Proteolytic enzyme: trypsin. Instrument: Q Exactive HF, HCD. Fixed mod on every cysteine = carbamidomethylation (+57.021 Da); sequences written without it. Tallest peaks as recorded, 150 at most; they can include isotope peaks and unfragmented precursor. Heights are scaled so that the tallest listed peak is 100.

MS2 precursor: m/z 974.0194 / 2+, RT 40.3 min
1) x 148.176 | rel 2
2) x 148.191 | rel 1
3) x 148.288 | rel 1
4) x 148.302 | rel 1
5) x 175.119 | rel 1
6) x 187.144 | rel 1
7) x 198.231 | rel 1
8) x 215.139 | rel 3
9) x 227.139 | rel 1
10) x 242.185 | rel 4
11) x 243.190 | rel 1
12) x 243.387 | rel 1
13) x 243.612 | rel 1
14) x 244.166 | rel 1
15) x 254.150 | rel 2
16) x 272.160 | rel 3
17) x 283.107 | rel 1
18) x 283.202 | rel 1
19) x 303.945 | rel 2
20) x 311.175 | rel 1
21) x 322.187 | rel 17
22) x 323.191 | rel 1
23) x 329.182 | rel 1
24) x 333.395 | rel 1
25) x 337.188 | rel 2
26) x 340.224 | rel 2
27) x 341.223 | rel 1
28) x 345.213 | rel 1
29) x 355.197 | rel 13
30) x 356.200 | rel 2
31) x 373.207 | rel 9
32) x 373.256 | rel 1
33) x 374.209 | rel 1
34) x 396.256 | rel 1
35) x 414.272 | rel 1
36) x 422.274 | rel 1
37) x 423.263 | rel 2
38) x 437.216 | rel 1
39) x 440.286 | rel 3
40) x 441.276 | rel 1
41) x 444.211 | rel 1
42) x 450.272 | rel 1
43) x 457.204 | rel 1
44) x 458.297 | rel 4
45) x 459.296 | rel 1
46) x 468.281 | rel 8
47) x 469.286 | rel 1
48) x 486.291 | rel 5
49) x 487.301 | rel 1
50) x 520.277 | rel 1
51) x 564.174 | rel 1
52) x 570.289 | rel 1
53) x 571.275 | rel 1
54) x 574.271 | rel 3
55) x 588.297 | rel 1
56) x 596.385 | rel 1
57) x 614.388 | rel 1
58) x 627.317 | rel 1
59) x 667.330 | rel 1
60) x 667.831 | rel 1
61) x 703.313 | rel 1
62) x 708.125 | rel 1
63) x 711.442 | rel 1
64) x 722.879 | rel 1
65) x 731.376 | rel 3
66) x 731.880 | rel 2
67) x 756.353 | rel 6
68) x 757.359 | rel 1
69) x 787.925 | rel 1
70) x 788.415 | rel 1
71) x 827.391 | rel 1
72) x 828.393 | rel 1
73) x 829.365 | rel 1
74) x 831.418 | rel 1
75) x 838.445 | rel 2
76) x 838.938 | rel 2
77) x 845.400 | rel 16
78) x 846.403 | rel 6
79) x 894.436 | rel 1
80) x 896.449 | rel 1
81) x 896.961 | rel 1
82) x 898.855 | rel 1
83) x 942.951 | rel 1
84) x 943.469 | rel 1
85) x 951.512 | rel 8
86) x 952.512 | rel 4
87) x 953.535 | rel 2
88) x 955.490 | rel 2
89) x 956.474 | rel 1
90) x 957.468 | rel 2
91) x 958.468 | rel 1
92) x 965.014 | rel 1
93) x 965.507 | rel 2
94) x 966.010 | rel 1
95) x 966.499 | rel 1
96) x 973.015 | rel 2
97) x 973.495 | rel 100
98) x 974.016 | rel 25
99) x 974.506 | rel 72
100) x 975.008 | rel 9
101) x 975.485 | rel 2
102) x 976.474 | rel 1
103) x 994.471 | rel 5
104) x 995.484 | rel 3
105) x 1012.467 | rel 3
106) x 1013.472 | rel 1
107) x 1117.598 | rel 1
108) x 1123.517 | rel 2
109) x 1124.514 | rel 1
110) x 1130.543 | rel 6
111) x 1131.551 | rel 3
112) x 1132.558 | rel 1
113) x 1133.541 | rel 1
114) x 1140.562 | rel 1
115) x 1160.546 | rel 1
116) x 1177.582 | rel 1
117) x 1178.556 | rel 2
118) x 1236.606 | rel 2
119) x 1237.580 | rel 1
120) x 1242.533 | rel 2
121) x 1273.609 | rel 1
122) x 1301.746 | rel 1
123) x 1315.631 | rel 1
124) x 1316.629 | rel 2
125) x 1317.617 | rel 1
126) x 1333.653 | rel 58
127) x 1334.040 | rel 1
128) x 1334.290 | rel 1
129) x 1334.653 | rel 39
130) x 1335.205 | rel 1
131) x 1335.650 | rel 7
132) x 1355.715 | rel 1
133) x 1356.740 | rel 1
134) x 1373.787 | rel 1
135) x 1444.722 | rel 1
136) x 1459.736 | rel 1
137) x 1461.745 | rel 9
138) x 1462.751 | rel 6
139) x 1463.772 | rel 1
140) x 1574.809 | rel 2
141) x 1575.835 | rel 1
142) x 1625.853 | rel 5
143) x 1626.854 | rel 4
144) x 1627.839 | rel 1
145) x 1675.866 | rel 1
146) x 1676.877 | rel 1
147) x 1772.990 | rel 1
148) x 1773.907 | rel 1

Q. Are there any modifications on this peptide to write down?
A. Modifications to report: none.

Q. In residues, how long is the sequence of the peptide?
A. Peptide length = 16 residues.

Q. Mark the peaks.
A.
| m/z | ion |
|---|---|
| 175.119 | y1 +R |
| 322.187 | y2 +F |
| 437.216 | y3 +D |
| 574.271 | y4 +H |
| 703.313 | y5 +E |
| 831.418 | y6 +K |
| 994.471 | y7 +Y |
| 1123.517 | y8 +E |
| 1236.606 | y9 +L |
| 1333.653 | y10 +P |
| 667.330 | y10^2 |
| 1461.745 | y11 +K |
| 731.376 | y11^2 |
| 1574.809 | y12 +L |
| 787.925 | y12^2 |
| 1675.866 | y13 +T |
| 838.445 | y13^2 |
| 272.160 | b3 +TGI |
| 373.207 | b4 +T |
| 486.291 | b5 +L |
| 614.388 | b6 +K |
| 711.442 | b7 +P |
| 1373.787 | b12 |
| 1625.853 | b14 +HD |
| 976.474 | y7-18 |
| 1315.631 | y10-18 |
| 1316.629 | y10-17 |
| 1444.722 | y11-17 |
| 254.150 | b3-18 |
| 355.197 | b4-18 |
| 468.281 | b5-18 |
| 596.385 | b6-18 |
| 1356.740 | b12-17 |
| 244.166 | a3 |
| 345.213 | a4 |
| 458.297 | a5 |
| 965.014 | parent-18^2 |
| 965.507 | parent-17^2 |
| 974.016 | parent^2 |
| 187.144 | int IT-28 |
| 215.139 | int IT |
| 242.185 | int LK |
| 440.286 | int TLKP |
| 243.190 | int LK isotope |
| 323.191 | y2 isotope |
| 356.200 | b4-18 isotope |
| 374.209 | b4 isotope |
| 459.296 | a5 isotope |
| 469.286 | b5-18 isotope |
| 667.831 | y10^2 isotope |
| 731.880 | y11^2 isotope |
| 966.010 | parent-17^2 isotope |
| 1124.514 | y8 isotope |
| 1334.653 | y10 isotope |
| 1335.650 | y10 2nd isotope |
| 1462.751 | y11 isotope |
| 1626.854 | b14 isotope |
| 1676.877 | y13 isotope |

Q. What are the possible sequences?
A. {"TGITLKPLEYKEHDFR": 0.99}

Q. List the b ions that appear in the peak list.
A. b3, b4, b5, b6, b7, b12 and b14.

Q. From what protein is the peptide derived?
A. Myosin-binding protein C, fast-type (Mybpc2, Q5XKE0), residues 1025 to 1040.

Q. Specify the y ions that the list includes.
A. y1, y2, y3, y4, y5, y6, y7, y8, y9, y10, y11, y12 and y13.